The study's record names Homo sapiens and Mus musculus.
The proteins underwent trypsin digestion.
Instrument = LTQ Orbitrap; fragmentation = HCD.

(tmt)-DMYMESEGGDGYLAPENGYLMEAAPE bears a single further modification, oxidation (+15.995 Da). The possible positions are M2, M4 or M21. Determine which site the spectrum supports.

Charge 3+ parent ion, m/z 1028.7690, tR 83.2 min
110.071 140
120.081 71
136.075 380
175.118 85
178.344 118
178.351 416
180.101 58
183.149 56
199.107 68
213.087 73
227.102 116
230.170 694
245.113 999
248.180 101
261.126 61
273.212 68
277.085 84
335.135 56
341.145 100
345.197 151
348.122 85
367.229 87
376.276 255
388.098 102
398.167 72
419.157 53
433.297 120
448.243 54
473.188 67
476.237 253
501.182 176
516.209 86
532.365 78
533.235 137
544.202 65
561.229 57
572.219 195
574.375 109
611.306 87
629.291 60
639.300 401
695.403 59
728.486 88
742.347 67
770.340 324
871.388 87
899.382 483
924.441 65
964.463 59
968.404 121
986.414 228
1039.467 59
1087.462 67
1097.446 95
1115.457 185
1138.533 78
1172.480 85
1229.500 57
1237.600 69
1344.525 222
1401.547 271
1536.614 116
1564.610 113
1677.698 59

The ion evidence from b(4) at 770.340, b(5) at 899.382 and b(11) at 1401.547 matches a modified M21 and not a modification on M4. Take b(3) at 639.300, b(4) at 770.340 and b(5) at 899.382: this evidence fits M21 and not M2. It is on M21, making the peptide (tmt)-DMYMESEGGDGYLAPENGYLM(ox)EAAPE.

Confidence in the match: 0.99
Ion assignments:
136.075: Y immonium
227.102: y(2)-H2O
230.170: intact tag
245.113: y(2)
261.126: internal LM(ox)
277.085: internal M(ox)E
335.135: internal NGY
341.145: internal PEN
345.197: b(1)
348.122: internal MES
398.167: internal PENG
419.157: internal M(ox)EAA
448.243: a(2)
476.237: b(2)
561.229: internal PENGY
611.306: a(3)
639.300: b(3)
742.347: a(4)
770.340: b(4)
871.388: a(5)
899.382: b(5)
968.404: b(6)-H2O
986.414: b(6)
1087.462: a(7)
1097.446: b(7)-H2O
1115.457: b(7)
1172.480: b(8)
1229.500: b(9)
1344.525: b(10)
1401.547: b(11)
1536.614: a(12)
1564.610: b(12)
1677.698: b(13)